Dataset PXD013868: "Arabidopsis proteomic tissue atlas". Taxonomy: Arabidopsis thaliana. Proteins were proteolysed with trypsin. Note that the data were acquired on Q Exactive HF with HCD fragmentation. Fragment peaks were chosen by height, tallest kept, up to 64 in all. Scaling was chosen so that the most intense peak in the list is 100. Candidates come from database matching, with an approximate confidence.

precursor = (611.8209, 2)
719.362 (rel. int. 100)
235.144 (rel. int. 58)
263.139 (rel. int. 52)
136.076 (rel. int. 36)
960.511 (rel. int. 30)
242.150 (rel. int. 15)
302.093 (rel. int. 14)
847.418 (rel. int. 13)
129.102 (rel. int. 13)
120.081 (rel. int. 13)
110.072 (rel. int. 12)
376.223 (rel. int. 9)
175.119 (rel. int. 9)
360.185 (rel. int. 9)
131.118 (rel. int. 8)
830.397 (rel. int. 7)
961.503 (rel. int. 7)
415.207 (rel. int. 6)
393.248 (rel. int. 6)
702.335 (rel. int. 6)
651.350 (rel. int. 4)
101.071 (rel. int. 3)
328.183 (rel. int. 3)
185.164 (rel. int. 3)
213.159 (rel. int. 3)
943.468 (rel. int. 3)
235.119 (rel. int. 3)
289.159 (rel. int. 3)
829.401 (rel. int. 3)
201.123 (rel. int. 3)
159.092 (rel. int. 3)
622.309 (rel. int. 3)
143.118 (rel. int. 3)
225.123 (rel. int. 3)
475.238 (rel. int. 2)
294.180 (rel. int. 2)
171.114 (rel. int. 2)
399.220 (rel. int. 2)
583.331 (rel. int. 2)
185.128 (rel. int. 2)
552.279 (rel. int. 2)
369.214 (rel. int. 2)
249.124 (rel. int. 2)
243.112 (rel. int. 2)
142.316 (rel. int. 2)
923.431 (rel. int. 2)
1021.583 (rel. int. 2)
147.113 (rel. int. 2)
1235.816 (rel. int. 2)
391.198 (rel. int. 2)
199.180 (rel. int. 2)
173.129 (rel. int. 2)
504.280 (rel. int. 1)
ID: YVLQPFWNR
P(correct): 0.99
Next best: none close
Modifications: none | Formula: C60H83N15O13 | Calculated mass: 1221.6295 Da | Error: -1.8 ppm | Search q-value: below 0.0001 | Species: Arabidopsis thaliana | Precursor neutral mass: 1221.627 Da | Order taken from the database: Y1-V2
Fragment matches: 101.071 imm(Q), 120.081 imm(F), 136.076 imm(Y), 159.092 imm(W), 175.119 y1, 185.164 internal VL-CO, 213.159 internal VL, 235.144 a2, 242.150 internal LQ, 263.139 b2, 289.159 y2, 360.185 y5^2, 376.223 b3, 475.238 y3, 504.280 b4, 583.331 b5-H2O, 622.309 y4, 702.335 y5-NH3, 719.362 y5, 830.397 y6-NH3, 847.418 y6, 943.468 y7-NH3, 960.511 y7